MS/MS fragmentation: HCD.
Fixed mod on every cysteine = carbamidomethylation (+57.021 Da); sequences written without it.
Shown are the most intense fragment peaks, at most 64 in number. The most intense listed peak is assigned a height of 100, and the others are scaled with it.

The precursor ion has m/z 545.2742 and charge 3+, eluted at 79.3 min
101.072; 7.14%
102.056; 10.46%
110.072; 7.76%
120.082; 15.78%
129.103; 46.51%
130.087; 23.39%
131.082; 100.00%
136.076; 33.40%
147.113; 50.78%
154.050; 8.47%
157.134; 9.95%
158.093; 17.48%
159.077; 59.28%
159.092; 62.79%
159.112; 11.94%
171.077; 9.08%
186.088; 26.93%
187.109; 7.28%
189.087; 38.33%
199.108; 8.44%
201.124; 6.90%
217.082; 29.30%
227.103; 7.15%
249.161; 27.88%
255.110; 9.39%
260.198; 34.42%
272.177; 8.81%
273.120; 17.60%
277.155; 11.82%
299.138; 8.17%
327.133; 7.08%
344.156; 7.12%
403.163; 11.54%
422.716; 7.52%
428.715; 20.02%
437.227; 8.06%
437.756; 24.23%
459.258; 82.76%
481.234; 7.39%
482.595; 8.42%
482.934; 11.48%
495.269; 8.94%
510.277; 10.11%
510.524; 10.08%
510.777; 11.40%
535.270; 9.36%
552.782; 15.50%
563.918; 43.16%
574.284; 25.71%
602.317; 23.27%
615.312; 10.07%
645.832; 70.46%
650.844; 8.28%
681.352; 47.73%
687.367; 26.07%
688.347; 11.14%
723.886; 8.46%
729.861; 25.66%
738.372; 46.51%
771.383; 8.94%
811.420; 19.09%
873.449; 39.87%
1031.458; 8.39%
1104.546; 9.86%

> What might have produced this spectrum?
* SANASVDDSRLEELK | confident

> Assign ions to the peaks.
102.056  E immonium
129.103  y1-18
130.087  y1-17
131.082  a2
147.113  y1
158.093  AN-28 internal
159.077  b2
159.112  SV-28 internal
186.088  AN internal
187.109  SV internal
255.110  b3-18
260.198  y2
273.120  b3
327.133  b4-17
344.156  b4
437.756  y7^2+
495.269  y8^2+
552.782  y9^2+
602.317  y10^2+
645.832  y11^2+
681.352  y12^2+
729.861  y13-17^2+
738.372  y13^2+